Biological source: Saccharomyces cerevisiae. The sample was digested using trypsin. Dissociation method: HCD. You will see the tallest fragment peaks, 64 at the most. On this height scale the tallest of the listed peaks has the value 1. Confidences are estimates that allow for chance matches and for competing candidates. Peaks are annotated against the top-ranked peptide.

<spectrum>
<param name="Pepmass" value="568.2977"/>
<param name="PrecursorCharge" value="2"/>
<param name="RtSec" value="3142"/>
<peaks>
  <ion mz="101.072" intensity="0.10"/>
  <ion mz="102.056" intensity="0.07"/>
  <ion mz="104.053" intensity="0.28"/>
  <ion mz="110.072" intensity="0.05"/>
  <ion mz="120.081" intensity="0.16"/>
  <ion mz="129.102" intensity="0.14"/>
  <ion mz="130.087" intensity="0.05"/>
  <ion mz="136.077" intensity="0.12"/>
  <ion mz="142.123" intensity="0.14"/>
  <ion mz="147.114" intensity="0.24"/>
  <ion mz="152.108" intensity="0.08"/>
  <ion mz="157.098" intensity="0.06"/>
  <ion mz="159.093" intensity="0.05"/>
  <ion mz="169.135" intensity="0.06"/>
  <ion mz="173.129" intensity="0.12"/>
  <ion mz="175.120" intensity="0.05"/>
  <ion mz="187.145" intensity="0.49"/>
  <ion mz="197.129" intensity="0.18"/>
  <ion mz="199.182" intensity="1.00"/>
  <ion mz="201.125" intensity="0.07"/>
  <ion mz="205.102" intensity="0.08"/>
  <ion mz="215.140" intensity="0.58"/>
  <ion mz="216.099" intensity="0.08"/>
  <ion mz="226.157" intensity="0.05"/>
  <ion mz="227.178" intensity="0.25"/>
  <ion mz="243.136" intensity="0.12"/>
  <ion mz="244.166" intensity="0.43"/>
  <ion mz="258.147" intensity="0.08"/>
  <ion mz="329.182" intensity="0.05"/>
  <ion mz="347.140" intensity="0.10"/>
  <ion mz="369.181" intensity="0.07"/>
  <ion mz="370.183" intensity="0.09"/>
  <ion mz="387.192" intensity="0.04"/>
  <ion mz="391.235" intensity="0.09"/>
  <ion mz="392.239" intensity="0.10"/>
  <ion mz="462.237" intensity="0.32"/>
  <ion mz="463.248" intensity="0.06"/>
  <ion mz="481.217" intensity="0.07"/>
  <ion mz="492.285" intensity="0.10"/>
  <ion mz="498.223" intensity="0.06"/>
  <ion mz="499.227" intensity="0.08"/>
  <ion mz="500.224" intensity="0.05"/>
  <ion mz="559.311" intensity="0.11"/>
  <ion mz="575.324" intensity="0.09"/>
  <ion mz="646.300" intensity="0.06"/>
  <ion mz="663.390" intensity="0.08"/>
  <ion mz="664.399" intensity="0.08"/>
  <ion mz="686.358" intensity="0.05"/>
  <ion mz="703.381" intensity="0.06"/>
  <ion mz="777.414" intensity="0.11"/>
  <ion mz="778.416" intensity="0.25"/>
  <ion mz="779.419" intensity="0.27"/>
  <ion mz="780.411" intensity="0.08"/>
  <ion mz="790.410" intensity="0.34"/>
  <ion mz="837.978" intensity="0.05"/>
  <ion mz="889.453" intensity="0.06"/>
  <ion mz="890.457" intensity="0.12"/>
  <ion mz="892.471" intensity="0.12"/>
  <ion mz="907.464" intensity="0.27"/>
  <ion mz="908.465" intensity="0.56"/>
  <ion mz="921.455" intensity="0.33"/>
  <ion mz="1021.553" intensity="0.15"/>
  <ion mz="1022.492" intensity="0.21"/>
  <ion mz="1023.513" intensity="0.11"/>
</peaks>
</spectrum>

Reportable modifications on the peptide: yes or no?
No.

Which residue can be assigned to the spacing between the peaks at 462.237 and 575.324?
The interval measures 113.087 and matches leucine or isoleucine (L/I), residue mass 113.084.

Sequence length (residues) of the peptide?
Its length is 9 residues.

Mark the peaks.
b2 = 215.140, a2 = 187.145, y6 = 790.410, y7 = 921.455, y3 = 462.237, Imm-M = 104.053, y1 = 147.114, b2-18 = 197.129, y1-18 = 129.102, Imm-Q = 101.072, internal MSQ = 347.140, y4 = 575.324, y2-18 = 258.147, Imm-E = 102.056, y5 = 703.381, y1-17 = 130.087, internal SQI = 329.182, Imm-W = 159.093, y5-17 = 686.358

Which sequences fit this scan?
LTMSQIWEK [99%]

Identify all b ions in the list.
b2.

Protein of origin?
Threonine--tRNA ligase, mitochondrial (MST1, P07236), residues 445 to 453.

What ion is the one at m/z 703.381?
It is y5 at m/z 703.381: the last 5 residues (QIWEK), charge 1+.